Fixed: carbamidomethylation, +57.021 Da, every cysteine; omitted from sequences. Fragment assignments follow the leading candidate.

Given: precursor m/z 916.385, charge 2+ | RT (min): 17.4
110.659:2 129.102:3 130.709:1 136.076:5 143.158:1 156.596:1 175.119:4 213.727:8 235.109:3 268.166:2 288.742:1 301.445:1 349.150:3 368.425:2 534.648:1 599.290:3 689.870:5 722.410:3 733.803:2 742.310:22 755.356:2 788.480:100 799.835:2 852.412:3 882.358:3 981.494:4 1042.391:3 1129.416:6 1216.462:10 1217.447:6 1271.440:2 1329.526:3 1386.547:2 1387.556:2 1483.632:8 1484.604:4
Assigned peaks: 136.076 = imm Y, 175.119 = y1, 235.109 = b2, 268.166 = internal-PGL, 349.150 = b3, 599.290 = b6-NH3, 733.803 = y13-NH3²⁺, 742.310 = y13²⁺, 882.358 = y7, 1042.391 = y8, 1129.416 = y9, 1216.462 = y10, 1329.526 = y11, 1386.547 = y12, 1387.556 = y12 isotope, 1483.632 = y13
Peptide candidates: {"YANPGLSSCSCCQATR": "90%"}
Modifications: only the fixed ones | Molecular formula: C71H114N24O27S3 | Matched intensity: 35% | Protein match: Mucin-5B (muc2.1, A0AC58IXE6) | Position in protein: 3238-3253 | Taxon: Danio rerio | Neutral mass: 1830.755 Da

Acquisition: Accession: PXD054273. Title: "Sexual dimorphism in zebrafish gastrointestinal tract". Material from Danio rerio was analysed. Recorded for this sample: material: gastrointestinal tract. Digestion was done with trypsin. Precursors were fragmented using HCD; instrument: Q Exactive HF.